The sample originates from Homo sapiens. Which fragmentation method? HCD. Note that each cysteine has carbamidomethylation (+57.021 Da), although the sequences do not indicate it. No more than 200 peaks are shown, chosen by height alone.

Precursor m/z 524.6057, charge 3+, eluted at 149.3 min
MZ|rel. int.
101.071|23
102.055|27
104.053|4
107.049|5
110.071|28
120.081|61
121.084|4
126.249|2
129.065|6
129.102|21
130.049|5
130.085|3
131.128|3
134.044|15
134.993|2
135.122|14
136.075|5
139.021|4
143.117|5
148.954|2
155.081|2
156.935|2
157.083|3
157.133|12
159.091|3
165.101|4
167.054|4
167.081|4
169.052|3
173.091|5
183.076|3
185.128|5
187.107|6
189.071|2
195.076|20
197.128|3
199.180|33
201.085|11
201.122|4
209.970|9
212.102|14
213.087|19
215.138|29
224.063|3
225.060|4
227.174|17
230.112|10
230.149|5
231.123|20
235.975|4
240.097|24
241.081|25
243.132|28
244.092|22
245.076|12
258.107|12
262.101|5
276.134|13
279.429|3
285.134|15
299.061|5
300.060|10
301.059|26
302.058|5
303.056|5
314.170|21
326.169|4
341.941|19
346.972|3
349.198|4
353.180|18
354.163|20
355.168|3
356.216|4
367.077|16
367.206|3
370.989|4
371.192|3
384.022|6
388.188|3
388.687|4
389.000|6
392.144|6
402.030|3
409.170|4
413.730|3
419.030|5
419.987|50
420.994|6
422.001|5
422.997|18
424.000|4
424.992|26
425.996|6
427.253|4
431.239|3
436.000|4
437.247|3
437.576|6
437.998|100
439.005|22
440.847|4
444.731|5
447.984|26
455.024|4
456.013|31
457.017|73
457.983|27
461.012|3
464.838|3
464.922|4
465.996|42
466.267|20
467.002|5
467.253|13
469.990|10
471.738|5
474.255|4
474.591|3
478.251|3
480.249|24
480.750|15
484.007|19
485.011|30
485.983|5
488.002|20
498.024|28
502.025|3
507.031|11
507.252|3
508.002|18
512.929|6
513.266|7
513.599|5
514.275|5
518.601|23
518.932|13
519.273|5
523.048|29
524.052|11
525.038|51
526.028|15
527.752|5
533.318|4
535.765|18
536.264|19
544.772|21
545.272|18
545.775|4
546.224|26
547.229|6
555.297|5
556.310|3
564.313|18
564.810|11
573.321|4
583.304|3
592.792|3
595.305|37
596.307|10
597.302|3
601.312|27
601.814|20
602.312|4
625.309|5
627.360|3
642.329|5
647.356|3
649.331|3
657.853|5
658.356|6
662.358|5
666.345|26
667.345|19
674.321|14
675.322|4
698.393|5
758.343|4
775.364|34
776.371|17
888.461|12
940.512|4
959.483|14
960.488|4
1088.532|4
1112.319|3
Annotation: [(134.044, "y1 +D"), (262.101, "y2 +Q"), (409.170, "y3 +F"), (546.224, "y4 +H"), (674.321, "y5 +K"), (775.364, "y6 +T"), (388.188, "y6^2"), (888.461, "y7 +L"), (444.731, "y7^2"), (959.483, "y8 +A"), (480.249, "y8^2"), (1088.532, "y9 +E"), (544.772, "y9^2"), (601.312, "y10^2 +L"), (657.853, "y11^2 +L"), (258.107, "b2 +QE"), (371.192, "b3 +L"), (244.092, "y2-H2O"), (245.076, "y2-NH3"), (392.144, "y3-NH3"), (758.343, "y6-NH3"), (471.738, "y8-NH3^2"), (535.765, "y9-H2O^2"), (592.792, "y10-NH3^2"), (240.097, "b2-H2O"), (241.081, "b2-NH3"), (353.180, "b3-H2O"), (354.163, "b3-NH3"), (466.267, "b4-H2O"), (467.253, "b4-NH3"), (595.305, "b5-H2O"), (666.345, "b6-H2O"), (573.321, "b10-H2O^2"), (101.071, "a1"), (230.112, "a2"), (518.601, "prec-H2O^3"), (314.170, "int LEA"), (349.198, "int TKH-H2O"), (356.216, "int ELL"), (367.206, "int TKH"), (427.253, "int LLEA"), (514.275, "int TKHF"), (102.055, "immonium E"), (110.071, "immonium H"), (120.081, "immonium F"), (121.084, "immonium F M+1"), (355.168, "b3-NH3 M+1"), (480.750, "y8^2 M+1"), (518.932, "prec-H2O^3 M+1"), (536.264, "y9-H2O^2 M+1"), (545.272, "y9^2 M+1"), (545.775, "y9^2 M+2"), (547.229, "y4 M+1"), (596.307, "b5-H2O M+1"), (601.814, "y10^2 M+1"), (602.312, "y10^2 M+2"), (658.356, "y11^2 M+1"), (667.345, "b6-H2O M+1"), (675.322, "y5 M+1"), (776.371, "y6 M+1"), (960.488, "y8 M+1")]
Putative peptide: QELLEALTKHFQD, probability 99%
Calculated mass: 1570.7991 Da
Precursor mass error: -2.4 ppm
Intensity explained: 39%
Bonds covered: 11 of 12
Protein match: X-ray repair cross-complementing protein 6 (XRCC6, P12956)
Organism: Homo sapiens
Measured neutral mass: 1570.795 Da
Order taken from the database: Q1-E2